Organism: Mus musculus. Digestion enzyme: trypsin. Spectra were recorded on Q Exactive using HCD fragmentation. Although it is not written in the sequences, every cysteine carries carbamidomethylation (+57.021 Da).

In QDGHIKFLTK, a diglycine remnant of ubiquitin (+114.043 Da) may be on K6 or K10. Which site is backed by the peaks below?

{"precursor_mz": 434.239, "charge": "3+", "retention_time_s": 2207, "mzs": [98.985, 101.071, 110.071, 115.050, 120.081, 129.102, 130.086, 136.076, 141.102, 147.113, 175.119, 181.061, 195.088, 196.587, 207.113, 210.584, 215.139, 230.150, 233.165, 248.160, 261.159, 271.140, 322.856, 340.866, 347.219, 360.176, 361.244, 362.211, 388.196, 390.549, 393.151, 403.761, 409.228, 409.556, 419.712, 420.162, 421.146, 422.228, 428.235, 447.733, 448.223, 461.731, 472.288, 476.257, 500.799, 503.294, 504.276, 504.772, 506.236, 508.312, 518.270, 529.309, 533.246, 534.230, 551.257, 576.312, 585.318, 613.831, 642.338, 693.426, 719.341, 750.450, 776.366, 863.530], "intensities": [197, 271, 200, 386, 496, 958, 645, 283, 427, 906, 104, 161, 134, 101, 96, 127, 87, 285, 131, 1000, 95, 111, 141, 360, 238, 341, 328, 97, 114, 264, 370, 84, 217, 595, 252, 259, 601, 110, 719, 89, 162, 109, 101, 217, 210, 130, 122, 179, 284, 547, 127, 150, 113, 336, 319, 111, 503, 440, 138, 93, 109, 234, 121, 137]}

K6 accounts for y1 at 147.113, y2 at 248.160 and y4 at 508.312, which K10 cannot do. With the modification at K6, the peptide reads QDGHIK(+114.04)FLTK.

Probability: 99%
Fragment assignments: y1 147.113; y2 248.160; y3 361.244; y4 508.312; y5 750.450; y6 863.530; y7²⁺ 500.799; y8²⁺ 529.309; b5 551.257; y1-H2O 129.102; y1-NH3 130.086; y2-H2O 230.150; b4-H2O 420.162; b4-NH3 421.146; b4-H2O²⁺ 210.584; b5-H2O 533.246; b5-NH3 534.230; b6-NH3 776.366; b6-H2O²⁺ 388.196; b7-H2O²⁺ 461.731; b8-H2O²⁺ 518.270; a1 101.071; prec-H2O³⁺ 428.235; internal GH 195.088; internal LT 215.139; internal FL-CO 233.165; internal FL 261.159; internal IK(+114.04)F 503.294; H immonium 110.071; F immonium 120.081